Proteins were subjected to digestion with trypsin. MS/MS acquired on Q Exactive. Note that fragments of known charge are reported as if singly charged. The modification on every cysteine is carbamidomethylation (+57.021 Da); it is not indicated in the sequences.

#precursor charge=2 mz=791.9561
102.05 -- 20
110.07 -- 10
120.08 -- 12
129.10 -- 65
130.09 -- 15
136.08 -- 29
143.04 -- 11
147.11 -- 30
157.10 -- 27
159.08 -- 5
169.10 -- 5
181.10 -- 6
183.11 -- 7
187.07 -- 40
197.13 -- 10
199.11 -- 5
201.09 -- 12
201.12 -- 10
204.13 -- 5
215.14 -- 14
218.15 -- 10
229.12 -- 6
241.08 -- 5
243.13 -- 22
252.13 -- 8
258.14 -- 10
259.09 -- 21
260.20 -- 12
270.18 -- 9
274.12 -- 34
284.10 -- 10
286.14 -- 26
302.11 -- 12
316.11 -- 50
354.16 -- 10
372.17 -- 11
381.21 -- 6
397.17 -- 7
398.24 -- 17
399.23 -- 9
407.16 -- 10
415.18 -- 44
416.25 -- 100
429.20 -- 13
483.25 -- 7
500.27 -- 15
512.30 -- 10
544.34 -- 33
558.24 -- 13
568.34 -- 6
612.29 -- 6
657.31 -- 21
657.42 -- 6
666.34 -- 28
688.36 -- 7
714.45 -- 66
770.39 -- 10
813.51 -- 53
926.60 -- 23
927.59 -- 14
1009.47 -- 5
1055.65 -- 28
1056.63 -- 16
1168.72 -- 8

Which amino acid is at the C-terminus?
That is lysine (K).

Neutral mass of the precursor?
Take the m/z, subtract 1.00728, multiply what remains by 2, and you get 1581.898 Da.

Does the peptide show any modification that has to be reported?
Modifications to report: none.

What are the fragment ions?
147.11: y1 +K, 218.15: y2 +A, 416.25: y4 +PT, 544.34: y5 +K, 657.42: y6 +I, 714.45: y7 +G, 813.51: y8 +V, 926.60: y9 +I, 1055.65: y10 +E, 1168.72: y11 +I, 157.10: b2 +VG, 286.14: b3 +E, 415.18: b4 +E, 657.31: b6 +IE, 770.39: b7 +I, 130.09: y1-NH3, 201.12: y2-NH3, 398.24: y4-H2O, 399.23: y4-NH3, 397.17: b4-H2O, 129.10: a2, 258.14: a3, 159.08: int GE-CO, 181.10: int PT-H2O, 187.07: int GE, 199.11: int PT, 215.14: int EI-CO, 241.08: int EE-H2O, 243.13: int EI, 259.09: int EE, 270.18: int IVG, 316.11: int GEE, 354.16: int EEI-H2O, 372.17: int EEI, 429.20: int GEEI, 102.05: immonium E

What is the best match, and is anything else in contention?
#1 VGEEIEIVGIKPTAK [99%]

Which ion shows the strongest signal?
m/z 416.25: y4, the last 4 residues (PTAK), charge 1+.

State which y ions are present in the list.
y1, y2, y4, y5, y6, y7, y8, y9, y10 and y11.

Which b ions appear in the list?
b2, b3, b4, b6 and b7.